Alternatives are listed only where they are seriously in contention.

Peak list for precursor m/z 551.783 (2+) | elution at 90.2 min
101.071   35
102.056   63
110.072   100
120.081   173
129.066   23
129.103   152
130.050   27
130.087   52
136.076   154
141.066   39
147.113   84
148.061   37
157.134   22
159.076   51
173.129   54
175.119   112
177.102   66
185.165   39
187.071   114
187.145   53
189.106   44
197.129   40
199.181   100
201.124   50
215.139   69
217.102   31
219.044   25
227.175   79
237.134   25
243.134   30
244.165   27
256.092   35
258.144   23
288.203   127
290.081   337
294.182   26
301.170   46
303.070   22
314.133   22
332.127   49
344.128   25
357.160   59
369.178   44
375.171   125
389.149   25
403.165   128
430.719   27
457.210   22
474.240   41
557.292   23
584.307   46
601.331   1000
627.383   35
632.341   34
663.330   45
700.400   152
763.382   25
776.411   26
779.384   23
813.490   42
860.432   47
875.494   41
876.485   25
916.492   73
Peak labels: 175.12 = y(1) | 288.20 = y(2) | 601.33 = y(5) | 301.17 = y(5) 2+ | 700.40 = y(6) | 813.49 = y(7) | 916.49 = y(8) | 187.07 = b(2) | 290.08 = b(3) | 403.17 = b(4) | 584.31 = y(5)-NH3 | 159.08 = a(2) | 375.17 = a(4) | 189.11 = internal CL-CO | 197.13 = internal VP | 215.14 = internal EI-CO | 217.10 = internal CL | 219.04 = internal DC | 243.13 = internal EI | 314.13 = internal PSE | 332.13 = internal DCL | 102.06 = Imm-E
Best hit: ADCLVPSEIR (prob. 99%)
Modifications: none
Bonds covered: 6 of 9
Protein match: Septin-5 (SEPTIN5, Q99719)
Protein's organism: Homo sapiens
Residues the ladder does not order: A1-D2, P6-E8

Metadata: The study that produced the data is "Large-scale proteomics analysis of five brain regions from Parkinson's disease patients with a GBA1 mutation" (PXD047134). Sample organism: Homo sapiens. Conditions of this sample: material: brain tissue; clinical group: idiopathic Parkinson's disease. enzyme=trypsin. Run on Q Exactive HF, fragmented with HCD.